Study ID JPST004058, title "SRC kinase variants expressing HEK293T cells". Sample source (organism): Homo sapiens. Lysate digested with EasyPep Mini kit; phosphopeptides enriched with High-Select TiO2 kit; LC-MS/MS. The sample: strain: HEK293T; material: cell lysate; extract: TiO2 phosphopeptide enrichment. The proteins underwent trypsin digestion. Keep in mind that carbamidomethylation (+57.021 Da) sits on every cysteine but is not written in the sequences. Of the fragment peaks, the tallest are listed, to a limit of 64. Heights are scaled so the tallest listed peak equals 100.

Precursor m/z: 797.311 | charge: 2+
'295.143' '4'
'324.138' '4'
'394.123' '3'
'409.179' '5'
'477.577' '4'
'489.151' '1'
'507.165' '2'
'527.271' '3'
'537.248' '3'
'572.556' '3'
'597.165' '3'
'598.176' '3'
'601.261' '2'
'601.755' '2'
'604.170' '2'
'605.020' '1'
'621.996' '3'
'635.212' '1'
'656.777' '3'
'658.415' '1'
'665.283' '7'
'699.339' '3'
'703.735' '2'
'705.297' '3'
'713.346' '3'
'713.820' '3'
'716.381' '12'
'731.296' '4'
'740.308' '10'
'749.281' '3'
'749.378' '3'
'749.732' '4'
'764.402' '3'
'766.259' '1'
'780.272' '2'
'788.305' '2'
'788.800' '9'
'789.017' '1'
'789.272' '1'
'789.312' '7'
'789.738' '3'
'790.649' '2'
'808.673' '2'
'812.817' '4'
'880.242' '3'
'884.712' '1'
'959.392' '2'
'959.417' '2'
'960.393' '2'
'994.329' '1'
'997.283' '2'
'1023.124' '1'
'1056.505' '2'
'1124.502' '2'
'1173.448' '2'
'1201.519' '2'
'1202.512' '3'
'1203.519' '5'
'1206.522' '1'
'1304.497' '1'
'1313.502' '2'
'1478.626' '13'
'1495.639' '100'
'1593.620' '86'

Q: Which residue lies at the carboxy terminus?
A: R = arginine.

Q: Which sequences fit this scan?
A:
  S[+79.9663]PQNQY[+79.9663]PAELMR [0.99]

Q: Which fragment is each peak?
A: [(1593.620, "parent"), (716.381, "y6"), (788.800, "parent-17^2"), (665.283, "y10^2"), (295.143, "b3-98"), (656.777, "y10-17^2"), (705.297, "y11-17^2"), (537.248, "b5-98"), (1202.512, "y9 iso1"), (713.820, "y11^2"), (507.165, "b4"), (780.272, "b6-98"), (1201.519, "y9"), (959.417, "y7"), (601.261, "y9^2"), (788.305, "parent-18^2"), (489.151, "b4-18")]

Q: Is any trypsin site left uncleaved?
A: Missed cleavages: none.

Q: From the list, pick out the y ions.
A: y6, y7, y9, y10 and y11.

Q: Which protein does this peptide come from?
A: DNA replication licensing factor MCM7 (MCM7, P33993), residues 121 to 132.

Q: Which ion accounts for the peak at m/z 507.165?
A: What appears at m/z 507.165 is b4, namely the first 4 residues (SPQN), charge 1+.